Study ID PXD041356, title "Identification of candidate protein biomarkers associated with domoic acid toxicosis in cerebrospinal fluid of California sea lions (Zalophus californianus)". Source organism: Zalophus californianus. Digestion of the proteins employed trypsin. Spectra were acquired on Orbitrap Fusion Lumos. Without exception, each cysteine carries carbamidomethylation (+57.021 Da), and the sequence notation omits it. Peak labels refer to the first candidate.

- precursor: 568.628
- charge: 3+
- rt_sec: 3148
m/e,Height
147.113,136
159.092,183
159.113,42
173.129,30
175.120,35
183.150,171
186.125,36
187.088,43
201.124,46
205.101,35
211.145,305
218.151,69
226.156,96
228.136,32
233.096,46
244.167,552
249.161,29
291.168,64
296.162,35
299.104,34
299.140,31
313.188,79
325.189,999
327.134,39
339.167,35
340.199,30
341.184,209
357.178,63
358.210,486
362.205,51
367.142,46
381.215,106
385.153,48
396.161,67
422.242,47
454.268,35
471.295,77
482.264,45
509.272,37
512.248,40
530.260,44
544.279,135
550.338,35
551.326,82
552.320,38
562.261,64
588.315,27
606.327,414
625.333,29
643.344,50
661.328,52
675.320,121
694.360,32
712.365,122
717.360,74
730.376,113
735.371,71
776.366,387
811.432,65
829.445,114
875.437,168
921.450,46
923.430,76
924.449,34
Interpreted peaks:
- 147.113: y1
- 218.151: y2
- 381.215: y3
- 544.279: y4
- 675.320: y5
- 776.366: y6
- 875.437: y7
- 186.125: b2
- 530.260: b6
- 643.344: b7
- 730.376: b8
- 829.445: b9
- 201.124: y2-NH3
- 512.248: b6-H2O
- 625.333: b7-H2O
- 712.365: b8-H2O
- 357.178: b8-NH3++
- 811.432: b9-H2O
- 396.161: internal-TMY
Proposed peptide: GKGEGTLSVVTMYYAK
Estimated confidence: very high
Theoretical neutral mass: 1702.8600 Da; Bonds covered: 11 of 15; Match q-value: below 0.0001; Protein match: Complement C3 (C3, A0A6J2C6Z1); Location: 1335-1350; Species: Zalophus californianus; Measured neutral mass: 1702.862 Da